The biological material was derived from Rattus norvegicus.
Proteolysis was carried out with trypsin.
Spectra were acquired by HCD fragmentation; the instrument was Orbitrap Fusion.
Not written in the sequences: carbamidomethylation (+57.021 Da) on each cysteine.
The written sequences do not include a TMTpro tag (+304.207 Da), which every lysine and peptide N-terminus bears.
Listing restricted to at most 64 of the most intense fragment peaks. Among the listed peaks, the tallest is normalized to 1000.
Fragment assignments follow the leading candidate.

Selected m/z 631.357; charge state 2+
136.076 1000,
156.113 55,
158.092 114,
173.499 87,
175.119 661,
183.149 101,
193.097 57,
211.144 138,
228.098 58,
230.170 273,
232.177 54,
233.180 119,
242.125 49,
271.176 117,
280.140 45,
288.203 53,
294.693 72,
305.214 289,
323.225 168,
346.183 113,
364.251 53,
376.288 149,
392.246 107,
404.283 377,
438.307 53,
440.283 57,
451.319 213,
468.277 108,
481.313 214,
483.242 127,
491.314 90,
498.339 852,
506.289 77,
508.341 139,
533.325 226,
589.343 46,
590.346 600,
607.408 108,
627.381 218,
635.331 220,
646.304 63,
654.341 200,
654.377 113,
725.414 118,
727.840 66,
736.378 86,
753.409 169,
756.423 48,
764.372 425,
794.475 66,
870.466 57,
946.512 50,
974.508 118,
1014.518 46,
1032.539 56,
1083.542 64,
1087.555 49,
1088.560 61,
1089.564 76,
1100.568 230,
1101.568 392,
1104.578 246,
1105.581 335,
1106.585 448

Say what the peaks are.
y1 +R 175.119; y2 +L 288.203; y4 +PL 498.339; y5 +E 627.381; y6 +E 756.423; y7 +N 870.466; b1 +S 392.246; b2 +N 506.289; b3 +E 635.331; b4 +E 764.372; b6 +PL 974.508; y1-NH3 158.092; y2-NH3 271.176; y4-NH3 481.313; a1 364.251; a4 736.378; a6 946.512; whole tag 305.214

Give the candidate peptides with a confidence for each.
SNEEPLLR [99%]

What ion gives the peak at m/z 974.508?
At m/z 974.508: b6, corresponding to the first 6 residues (SNEEPL), charge 1+.

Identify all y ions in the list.
y1, y2, y4, y5, y6 and y7.